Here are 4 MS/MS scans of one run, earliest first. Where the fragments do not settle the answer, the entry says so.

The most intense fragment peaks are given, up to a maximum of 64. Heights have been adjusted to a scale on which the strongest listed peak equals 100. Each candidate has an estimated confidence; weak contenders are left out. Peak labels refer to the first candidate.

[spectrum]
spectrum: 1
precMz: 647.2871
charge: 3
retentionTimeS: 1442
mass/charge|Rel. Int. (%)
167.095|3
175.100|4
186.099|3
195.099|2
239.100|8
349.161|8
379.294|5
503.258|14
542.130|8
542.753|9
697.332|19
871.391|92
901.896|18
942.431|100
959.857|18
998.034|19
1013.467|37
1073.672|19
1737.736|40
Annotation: 503.258 y4; 697.332 y5 +H[Carbamidomethyl]; 871.391 y7 +SS; 942.431 y8 +A; 1013.467 y9 +A; 901.896 y17++; 349.161 b3-H2O
ID: HTQNSSSGQAASSH[Carbamidomethyl]EQAR, low

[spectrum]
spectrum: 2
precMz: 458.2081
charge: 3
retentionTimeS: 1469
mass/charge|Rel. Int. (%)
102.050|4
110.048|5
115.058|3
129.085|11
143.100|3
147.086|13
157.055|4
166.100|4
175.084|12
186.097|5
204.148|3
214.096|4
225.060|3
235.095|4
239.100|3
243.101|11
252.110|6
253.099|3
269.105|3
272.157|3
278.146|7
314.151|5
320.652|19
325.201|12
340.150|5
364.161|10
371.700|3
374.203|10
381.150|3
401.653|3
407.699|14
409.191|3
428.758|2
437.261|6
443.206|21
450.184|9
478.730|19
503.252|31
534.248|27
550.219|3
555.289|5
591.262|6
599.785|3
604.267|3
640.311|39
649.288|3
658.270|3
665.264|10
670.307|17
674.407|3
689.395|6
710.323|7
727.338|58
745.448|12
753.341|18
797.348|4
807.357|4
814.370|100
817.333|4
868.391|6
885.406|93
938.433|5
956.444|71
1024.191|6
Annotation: 503.252 y4; 640.311 y5 +H; 320.652 y5++; 727.338 y6 +S; 814.370 y7 +S; 885.406 y8 +A; 443.206 y8++; 956.444 y9 +A; 478.730 y9++; 599.785 y12++ +GGQ; 710.323 y6-NH3; 797.348 y7-NH3; 868.391 y8-NH3; 938.433 y9-H2O; 534.248 y10-NH3++; 591.262 y12-NH3++
ID: SSGGQAASSHEQAR, high
Molecular formula: C52H85N21O23 | Organism: Homo sapiens | Specificity: one end was not made by the enzyme

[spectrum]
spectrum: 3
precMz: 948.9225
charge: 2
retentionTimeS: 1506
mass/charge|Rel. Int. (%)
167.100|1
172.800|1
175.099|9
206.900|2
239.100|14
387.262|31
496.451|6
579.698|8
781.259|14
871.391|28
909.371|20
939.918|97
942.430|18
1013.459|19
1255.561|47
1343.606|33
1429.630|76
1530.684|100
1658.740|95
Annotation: 871.391 y7; 942.430 y8 +A; 1013.459 y9 +A; 1255.561 y12 +GGQ; 1429.630 y14 +SS; 1530.684 y15 +T; 1658.740 y16 +Q; 939.918 precursor-H2O++
ID: HTQTSSGGQAASSH[Carbamidomethyl]EQAR, very low

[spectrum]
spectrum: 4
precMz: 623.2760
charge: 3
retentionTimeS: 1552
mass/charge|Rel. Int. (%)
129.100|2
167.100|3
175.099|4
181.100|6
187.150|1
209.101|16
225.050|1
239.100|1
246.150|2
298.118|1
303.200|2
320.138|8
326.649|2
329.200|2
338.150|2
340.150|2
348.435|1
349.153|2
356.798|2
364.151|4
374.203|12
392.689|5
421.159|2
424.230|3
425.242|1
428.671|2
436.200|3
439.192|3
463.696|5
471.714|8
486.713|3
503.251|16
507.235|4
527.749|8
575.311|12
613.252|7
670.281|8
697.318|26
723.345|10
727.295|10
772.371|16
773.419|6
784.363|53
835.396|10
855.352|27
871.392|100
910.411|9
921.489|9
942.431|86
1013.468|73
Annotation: 246.150 y2 +AR; 503.251 y4 +EQ; 784.363 y6 +SH[Carbamidomethyl]; 392.689 y6++; 871.392 y7 +S; 436.200 y7++; 942.431 y8 +A; 471.714 y8++; 1013.468 y9 +A; 507.235 y9++; 209.101 b2 +HA; 439.192 b4 +ET; 613.252 b6 +SS; 670.281 b7 +G; 727.295 b8 +G; 364.151 b8++; 855.352 b9 +Q; 463.696 b10++ +A
ID: HAETSSGGQAASSH[Carbamidomethyl]EQAR, medium

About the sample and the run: The sample was taken from Homo sapiens. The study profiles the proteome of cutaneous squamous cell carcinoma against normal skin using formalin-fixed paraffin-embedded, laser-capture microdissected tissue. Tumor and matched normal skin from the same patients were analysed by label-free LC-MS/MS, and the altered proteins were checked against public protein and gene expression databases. Experimental condition: material: skin tissue, formalin-fixed paraffin-embedded, laser-capture microdissected; clinical group: normal skin. Digested with trypsin. Spectrometer: LTQ Orbitrap.